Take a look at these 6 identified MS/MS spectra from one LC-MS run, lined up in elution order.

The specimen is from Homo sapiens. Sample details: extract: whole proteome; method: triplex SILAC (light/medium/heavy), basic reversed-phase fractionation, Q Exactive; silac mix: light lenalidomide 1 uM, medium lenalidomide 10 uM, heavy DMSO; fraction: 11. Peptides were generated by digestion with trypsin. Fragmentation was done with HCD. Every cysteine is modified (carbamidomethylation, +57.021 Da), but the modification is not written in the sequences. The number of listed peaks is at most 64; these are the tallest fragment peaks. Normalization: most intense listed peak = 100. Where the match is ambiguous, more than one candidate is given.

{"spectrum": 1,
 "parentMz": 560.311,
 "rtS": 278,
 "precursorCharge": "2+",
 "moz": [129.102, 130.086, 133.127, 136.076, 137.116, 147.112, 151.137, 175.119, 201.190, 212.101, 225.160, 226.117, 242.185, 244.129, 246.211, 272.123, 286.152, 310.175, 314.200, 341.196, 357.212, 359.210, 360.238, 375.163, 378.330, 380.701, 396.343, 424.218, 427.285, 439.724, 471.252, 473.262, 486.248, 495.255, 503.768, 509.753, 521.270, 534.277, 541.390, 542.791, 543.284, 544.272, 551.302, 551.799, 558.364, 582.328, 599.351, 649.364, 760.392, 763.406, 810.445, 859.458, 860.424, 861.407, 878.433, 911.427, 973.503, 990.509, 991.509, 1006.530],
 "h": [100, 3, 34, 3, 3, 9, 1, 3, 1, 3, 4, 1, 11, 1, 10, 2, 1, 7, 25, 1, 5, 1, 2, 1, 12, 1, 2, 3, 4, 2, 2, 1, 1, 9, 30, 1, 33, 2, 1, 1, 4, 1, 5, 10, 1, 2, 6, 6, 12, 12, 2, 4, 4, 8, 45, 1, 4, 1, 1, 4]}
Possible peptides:
#1 LKDNKPNYK - 99%
Fragment assignments: 129.10 (y1-H2O), 130.09 (y1-NH3), 136.08 (imm(Y)), 147.11 (y1), 212.10 (PN internal), 225.16 (b2-NH3), 242.19 (b2), 244.13 (KD internal), 310.18 (y2), 357.21 (b3), 375.16 (PNY internal), 424.22 (y3), 439.72 (y7++), 471.25 (b4), 495.26 (y8-NH3++), 503.77 (y8++), 521.27 (y4), 551.30 (parent-H2O++), 551.80 (parent-NH3++), 582.33 (b5-NH3), 599.35 (b5), 649.36 (y5), 763.41 (y6), 810.45 (b7), 860.42 (y7-H2O), 861.41 (y7-NH3), 878.43 (y7), 973.50 (b8), 1006.53 (y8)

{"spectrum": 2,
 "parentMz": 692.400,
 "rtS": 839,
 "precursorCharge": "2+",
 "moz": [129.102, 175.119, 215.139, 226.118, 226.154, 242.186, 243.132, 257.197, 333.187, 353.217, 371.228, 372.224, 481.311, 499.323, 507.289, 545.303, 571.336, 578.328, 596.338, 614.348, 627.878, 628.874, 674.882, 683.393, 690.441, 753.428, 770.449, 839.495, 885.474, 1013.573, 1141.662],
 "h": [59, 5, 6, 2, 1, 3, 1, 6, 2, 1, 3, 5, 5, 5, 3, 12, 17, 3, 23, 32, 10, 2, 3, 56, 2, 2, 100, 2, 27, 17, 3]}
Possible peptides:
#1 ELKKDPKPSVSR - 99%
Fragment assignments: 175.12 (y1), 215.14 (a2), 226.15 (PK internal), 242.19 (LK internal), 243.13 (b2), 257.20 (KK internal), 353.22 (b3-H2O), 371.23 (b3), 372.22 (KKD internal), 481.31 (b4-H2O), 499.32 (b4), 507.29 (y9++), 545.30 (y5), 571.34 (y10++), 596.34 (b5-H2O), 614.35 (b5), 627.88 (y11++), 683.39 (parent-H2O++), 753.43 (y7-NH3), 770.45 (y7), 839.50 (b7), 885.47 (y8), 1013.57 (y9), 1141.66 (y10)

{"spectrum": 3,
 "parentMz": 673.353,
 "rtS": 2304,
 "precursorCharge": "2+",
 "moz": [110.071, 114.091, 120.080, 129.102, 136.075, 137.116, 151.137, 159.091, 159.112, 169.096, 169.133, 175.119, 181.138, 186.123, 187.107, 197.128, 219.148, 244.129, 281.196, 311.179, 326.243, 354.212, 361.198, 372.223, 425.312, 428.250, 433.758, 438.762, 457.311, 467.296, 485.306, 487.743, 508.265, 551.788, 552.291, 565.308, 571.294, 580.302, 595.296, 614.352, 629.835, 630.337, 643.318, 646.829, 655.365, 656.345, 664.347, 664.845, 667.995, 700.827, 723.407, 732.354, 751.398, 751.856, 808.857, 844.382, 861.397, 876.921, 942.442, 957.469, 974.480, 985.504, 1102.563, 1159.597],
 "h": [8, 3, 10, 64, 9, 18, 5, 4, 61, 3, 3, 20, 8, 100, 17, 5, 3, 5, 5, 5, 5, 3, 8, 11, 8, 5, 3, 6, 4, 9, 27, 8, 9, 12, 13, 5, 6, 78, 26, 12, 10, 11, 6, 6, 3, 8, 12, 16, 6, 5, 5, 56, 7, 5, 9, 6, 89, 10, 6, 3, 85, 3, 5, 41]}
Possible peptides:
#1 SVGKIEHSFWR - 99%
Fragment assignments: 110.07 (imm(H)), 120.08 (imm(F)), 159.09 (imm(W)), 159.11 (a2), 169.10 (b2-H2O), 175.12 (y1), 186.12 (GK internal), 187.11 (b2), 244.13 (b3), 354.21 (b4-H2O), 361.20 (y2), 372.22 (b4), 428.25 (GKIE internal), 457.31 (a5), 467.30 (b5-H2O), 485.31 (b5), 487.74 (y7++), 508.27 (y3), 551.79 (y8++), 552.29 (y8++ 13C), 571.29 (y9-H2O++), 580.30 (y9++), 595.30 (y4), 614.35 (b6), 629.84 (y10++), 630.34 (y10++ 13C), 664.35 (parent-H2O++), 664.85 (parent-NH3++), 732.35 (y5), 861.40 (y6), 974.48 (y7), 985.50 (b9), 1102.56 (y8), 1159.60 (y9)

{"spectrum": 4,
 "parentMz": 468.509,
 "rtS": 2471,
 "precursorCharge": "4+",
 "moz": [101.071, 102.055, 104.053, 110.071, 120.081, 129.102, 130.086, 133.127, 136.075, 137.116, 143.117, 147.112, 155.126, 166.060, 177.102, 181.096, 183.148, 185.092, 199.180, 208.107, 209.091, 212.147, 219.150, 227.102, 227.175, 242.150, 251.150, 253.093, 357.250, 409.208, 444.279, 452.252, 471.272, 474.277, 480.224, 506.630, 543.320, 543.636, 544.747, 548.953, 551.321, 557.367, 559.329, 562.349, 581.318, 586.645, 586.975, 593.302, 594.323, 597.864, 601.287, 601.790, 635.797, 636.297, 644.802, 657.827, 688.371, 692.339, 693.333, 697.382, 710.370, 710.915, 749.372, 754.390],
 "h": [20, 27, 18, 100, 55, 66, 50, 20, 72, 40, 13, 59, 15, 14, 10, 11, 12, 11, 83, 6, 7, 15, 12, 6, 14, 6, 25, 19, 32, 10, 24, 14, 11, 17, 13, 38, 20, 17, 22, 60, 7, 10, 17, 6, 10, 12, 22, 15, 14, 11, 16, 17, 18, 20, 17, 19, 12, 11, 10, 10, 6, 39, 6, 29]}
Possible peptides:
#1 ILHDADRIHNELSPLK - 99%
Fragment assignments: 102.06 (imm(E)), 110.07 (imm(H)), 129.10 (y1-H2O), 130.09 (y1-NH3), 147.11 (y1), 199.18 (a2), 227.18 (b2), 357.25 (y3), 444.28 (y4), 548.95 (y14+++), 557.37 (y5), 586.65 (y15+++), 586.98 (y15+++ 13C), 593.30 (b10++), 657.83 (b11++), 688.37 (y12-NH3++), 749.37 (b13-NH3++), 754.39 (y13++)

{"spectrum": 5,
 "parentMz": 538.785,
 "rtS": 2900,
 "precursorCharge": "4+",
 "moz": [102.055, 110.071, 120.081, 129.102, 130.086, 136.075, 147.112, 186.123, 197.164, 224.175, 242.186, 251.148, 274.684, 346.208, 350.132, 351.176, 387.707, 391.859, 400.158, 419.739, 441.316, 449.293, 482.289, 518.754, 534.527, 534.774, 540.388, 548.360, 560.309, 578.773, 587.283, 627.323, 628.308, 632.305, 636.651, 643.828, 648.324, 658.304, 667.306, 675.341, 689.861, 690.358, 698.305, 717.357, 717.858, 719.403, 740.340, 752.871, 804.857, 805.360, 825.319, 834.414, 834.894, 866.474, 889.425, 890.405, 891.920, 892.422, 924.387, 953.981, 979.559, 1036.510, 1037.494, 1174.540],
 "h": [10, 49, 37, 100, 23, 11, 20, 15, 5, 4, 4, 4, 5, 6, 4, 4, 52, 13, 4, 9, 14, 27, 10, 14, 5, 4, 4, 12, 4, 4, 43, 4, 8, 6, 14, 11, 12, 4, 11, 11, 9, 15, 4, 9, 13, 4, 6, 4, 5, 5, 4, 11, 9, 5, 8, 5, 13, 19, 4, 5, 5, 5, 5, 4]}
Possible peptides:
#1 KLKDYAFIHFDERDGAVK - 99%
Fragment assignments: 102.06 (imm(E)), 110.07 (imm(H)), 120.08 (imm(F)), 129.10 (y1-H2O), 130.09 (y1-NH3), 136.08 (imm(Y)), 147.11 (y1), 224.18 (b2-H2O), 242.19 (b2), 251.15 (IH internal), 350.13 (DYA internal), 387.71 (y7++), 391.86 (y10+++), 400.16 (HFD internal), 518.75 (y9++), 534.53 (parent-NH3++++), 534.77 (parent-NH3++++ 13C), 578.77 (y10-NH3++), 587.28 (y10++), 643.83 (y11++), 675.34 (y17+++), 689.86 (b11++), 690.36 (b11++ 13C), 717.36 (y12++), 717.86 (y12++ 13C), 719.40 (b6), 752.87 (y13++), 834.41 (y14++), 866.47 (b7), 889.43 (y8), 891.92 (y15++), 892.42 (y15++ 13C), 953.98 (b16++), 979.56 (b8), 1036.51 (y9)

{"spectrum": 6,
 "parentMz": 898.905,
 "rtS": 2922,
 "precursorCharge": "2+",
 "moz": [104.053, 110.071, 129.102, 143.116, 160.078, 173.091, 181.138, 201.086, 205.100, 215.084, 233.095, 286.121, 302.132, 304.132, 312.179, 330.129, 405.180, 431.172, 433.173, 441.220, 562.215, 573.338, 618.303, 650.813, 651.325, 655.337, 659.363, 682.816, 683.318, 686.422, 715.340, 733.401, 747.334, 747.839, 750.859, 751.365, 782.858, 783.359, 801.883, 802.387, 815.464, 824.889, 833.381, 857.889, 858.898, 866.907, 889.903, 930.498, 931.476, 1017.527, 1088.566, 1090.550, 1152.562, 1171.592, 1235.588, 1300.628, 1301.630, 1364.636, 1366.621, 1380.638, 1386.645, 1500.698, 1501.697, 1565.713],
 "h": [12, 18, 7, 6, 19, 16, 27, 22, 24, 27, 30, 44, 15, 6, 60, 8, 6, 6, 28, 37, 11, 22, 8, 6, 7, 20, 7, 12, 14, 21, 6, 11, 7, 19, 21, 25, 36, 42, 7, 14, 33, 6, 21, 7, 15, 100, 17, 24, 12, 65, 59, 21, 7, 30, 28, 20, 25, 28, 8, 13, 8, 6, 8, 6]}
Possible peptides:
#1 MTAEEM(+15.99)ASDELRELR - 90%
Fragment assignments: 104.05 (imm(M)), 173.09 (TA internal), 201.09 (AE internal), 205.10 (a2), 215.08 (b2-H2O), 233.10 (b2), 286.12 (b3-H2O), 302.13 (TAE internal), 304.13 (b3), 330.13 (AEE internal), 405.18 (a4), 431.17 (TAEE internal), 433.17 (b4), 562.22 (b5), 573.34 (y4), 618.30 (y10++), 682.82 (y11++), 683.32 (y11++ 13C), 686.42 (y5), 715.34 (y12-CH4SO++), 747.33 (y12++), 750.86 (y13-CH4SO++), 751.37 (y13-CH4SO++ 13C), 782.86 (y13++), 783.36 (y13++ 13C), 815.46 (y6), 824.89 (y14-NH3++), 833.38 (y14++), 866.91 (parent-CH4SO++), 889.90 (parent-H2O++), 930.50 (y7), 1017.53 (y8), 1088.57 (y9), 1171.59 (y10-CH4SO), 1235.59 (y10), 1364.64 (y11)